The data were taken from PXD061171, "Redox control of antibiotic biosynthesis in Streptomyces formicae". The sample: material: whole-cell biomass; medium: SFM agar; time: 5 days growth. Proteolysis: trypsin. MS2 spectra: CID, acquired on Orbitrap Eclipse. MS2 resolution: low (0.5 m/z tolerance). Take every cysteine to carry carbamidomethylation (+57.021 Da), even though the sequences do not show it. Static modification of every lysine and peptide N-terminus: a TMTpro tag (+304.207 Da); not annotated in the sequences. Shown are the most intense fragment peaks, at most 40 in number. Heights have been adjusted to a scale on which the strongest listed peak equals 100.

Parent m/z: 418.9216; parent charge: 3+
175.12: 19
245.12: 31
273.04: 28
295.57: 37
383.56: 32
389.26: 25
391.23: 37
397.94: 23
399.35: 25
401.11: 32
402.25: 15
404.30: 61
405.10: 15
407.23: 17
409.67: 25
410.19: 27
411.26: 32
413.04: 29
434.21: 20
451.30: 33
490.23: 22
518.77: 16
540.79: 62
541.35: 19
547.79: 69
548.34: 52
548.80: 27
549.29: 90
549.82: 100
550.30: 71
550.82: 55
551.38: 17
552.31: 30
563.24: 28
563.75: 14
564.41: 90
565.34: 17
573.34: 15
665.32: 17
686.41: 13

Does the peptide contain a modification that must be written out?
No reportable modification.

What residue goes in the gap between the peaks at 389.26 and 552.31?
Gap: 163.05 | Match: tyrosine (Y) | Residue mass: 163.06

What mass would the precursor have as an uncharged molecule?
Using (m/z − 1.00728) × 3, the mass is 1253.743 Da.

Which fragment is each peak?
mz,ion
540.79,b6^2
411.26,y6^2
552.31,y4
413.04,precursor-H2O^3
389.26,y3
490.23,b5^2
434.21,b1
175.12,y1
665.32,y5
573.34,b2-NH3
686.41,b3-NH3

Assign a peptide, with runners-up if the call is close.
- ERLYLTR	near certain

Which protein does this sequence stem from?
DNA 3'-5' helicase (KY5_4888, A0A291QEG4), residues 715 to 721 (other genes whose proteins hold it: 1).

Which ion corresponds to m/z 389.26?
It is y3 at m/z 389.26: the last 3 residues (LTR), charge 1+.

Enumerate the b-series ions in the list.
b1, b5 and b6.

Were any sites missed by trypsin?
Count: 1. Location: after R2.